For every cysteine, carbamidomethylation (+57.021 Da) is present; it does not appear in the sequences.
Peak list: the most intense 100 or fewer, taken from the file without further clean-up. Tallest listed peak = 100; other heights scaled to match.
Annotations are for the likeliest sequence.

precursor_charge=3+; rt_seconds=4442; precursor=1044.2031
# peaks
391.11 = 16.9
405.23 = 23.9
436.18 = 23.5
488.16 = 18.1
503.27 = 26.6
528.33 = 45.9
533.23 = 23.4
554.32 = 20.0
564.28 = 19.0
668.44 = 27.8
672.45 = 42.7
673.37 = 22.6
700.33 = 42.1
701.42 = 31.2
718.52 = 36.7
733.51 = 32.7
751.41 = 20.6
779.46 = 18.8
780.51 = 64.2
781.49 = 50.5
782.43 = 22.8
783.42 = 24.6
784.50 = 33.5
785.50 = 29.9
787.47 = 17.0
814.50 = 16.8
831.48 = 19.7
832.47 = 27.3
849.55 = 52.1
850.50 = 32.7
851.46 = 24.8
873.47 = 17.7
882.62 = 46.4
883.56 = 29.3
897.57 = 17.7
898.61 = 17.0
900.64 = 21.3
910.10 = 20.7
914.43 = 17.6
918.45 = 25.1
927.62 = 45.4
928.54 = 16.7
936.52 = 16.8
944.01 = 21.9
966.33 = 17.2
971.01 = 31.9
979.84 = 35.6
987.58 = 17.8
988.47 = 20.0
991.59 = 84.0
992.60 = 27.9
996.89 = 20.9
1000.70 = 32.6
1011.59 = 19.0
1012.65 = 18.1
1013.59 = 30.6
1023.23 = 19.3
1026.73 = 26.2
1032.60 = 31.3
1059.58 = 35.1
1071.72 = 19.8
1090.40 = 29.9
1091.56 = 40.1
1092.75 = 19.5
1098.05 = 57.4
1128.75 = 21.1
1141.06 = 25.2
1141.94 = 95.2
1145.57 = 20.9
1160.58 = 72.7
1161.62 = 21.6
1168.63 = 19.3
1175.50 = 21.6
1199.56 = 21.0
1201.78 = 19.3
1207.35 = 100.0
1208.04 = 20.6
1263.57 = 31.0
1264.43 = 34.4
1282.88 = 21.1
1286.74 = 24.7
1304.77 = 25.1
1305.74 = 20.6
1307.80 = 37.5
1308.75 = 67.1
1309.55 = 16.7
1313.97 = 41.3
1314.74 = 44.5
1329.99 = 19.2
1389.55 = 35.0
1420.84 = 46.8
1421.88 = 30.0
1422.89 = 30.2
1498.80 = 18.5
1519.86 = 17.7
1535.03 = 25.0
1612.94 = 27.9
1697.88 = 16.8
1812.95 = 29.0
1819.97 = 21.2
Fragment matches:
779.46,y6
991.59,y8 +PD
1199.56,y10 +AH
1498.80,y13 +GLE
914.43,y16^2 +ESI
1098.05,y20^2
1141.06,y21^2 +S
1263.57,y23^2 +LM
1313.97,y24^2 +T
405.23,b3 +YLQ
718.52,b6 +VTL
849.55,b7 +M
936.52,b8 +S
966.33,b18^2
831.48,b7-H2O
832.47,b7-NH3
1128.75,y9 or b10-H2O
850.50,b7 isotope
Putative IDs:
  YLQVTLMSIPVGESIGLEAHPDTDQFLR picked at isotope +1 45%
  something unlisted 55%

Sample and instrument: The sample was prepared from Cutibacterium granulosum DSM 20700. enzyme=trypsin. Data were collected with CID fragmentation on Orbitrap Fusion Lumos. The fragment scans are low resolution (about ±0.5 m/z).